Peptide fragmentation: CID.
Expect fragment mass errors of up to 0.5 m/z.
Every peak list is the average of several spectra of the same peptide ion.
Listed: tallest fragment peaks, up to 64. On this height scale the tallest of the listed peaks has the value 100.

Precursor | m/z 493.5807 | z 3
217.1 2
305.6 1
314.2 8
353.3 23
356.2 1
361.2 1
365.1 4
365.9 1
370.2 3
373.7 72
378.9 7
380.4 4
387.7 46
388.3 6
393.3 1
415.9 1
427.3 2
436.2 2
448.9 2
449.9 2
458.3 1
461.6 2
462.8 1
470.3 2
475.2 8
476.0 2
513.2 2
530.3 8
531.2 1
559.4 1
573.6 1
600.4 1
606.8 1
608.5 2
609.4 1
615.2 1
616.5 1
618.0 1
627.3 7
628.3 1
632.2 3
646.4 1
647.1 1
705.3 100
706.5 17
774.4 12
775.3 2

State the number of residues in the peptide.
The peptide has 13 residues.

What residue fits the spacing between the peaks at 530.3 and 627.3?
The distance between the peaks is 97.0, which fits the residue mass of proline (P), 97.1.

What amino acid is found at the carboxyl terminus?
Lysine, written K.

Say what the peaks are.
- y5, 608.5
- y6 +P, 705.3
- y6++, 353.3
- y8++ +PF, 475.2
- b5, 530.3
- b6 +P, 627.3
- b6++, 314.2
- b7 +F, 774.4
- b7++, 387.7
- b7-H2O++, 378.9
- b5 isotope, 531.2
- b6 isotope, 628.3
- b7 isotope, 775.3

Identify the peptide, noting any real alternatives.
DKDGNPFPFSNLK, 99%